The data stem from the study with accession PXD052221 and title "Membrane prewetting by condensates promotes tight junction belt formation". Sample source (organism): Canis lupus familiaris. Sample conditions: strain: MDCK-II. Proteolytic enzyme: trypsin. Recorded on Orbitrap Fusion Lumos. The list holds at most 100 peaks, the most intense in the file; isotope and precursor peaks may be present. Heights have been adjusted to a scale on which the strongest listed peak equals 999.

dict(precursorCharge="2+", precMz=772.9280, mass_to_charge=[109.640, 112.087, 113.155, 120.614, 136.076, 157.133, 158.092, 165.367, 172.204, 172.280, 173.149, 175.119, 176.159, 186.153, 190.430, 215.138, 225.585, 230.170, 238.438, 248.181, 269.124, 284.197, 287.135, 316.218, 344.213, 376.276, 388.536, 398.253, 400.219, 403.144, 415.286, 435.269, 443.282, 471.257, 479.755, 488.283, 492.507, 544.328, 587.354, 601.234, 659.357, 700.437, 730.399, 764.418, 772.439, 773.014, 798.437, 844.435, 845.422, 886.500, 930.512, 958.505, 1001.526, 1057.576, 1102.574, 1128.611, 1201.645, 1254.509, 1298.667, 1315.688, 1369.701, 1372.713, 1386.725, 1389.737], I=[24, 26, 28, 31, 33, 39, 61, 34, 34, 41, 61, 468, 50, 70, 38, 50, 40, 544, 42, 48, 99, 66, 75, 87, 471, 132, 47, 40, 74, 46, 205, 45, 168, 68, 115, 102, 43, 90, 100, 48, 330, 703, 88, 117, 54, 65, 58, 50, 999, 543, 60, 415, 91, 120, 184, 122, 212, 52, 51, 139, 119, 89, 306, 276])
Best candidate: [TMT6plex]-NVTDADIVALER (confidence 99%)
Formula: C63[13C]4H114N17[15N]O23 | Calculated mass: 1543.8409 Da | Precursor error: +0.4 ppm | Explained intensity: 73% | Bonds covered: 10 of 11 | Organism: Canis lupus | Neutral mass: 1543.841 Da
Annotated peaks: 175.119 -> y1 | 488.283 -> y4 | 587.354 -> y5 | 700.437 -> y6 | 886.500 -> y8 | 1001.526 -> y9 | 1102.574 -> y10 | 1201.645 -> y11 | 344.213 -> b1 | 443.282 -> b2 | 544.328 -> b3 | 659.357 -> b4 | 730.399 -> b5 | 845.422 -> b6 | 958.505 -> b7 | 1057.576 -> b8 | 1128.611 -> b9 | 158.092 -> y1-NH3 | 287.135 -> y2-NH3 | 400.219 -> y3-NH3 | 471.257 -> y4-NH3 | 798.437 -> y7-NH3 | 316.218 -> a1 | 415.286 -> a2 | 930.512 -> a7 | 764.418 -> precursor-NH3^2 | 284.197 -> internal-IVA | 403.144 -> internal-TDAD | 112.087 -> R-NH3 immonium | 230.170 -> whole tag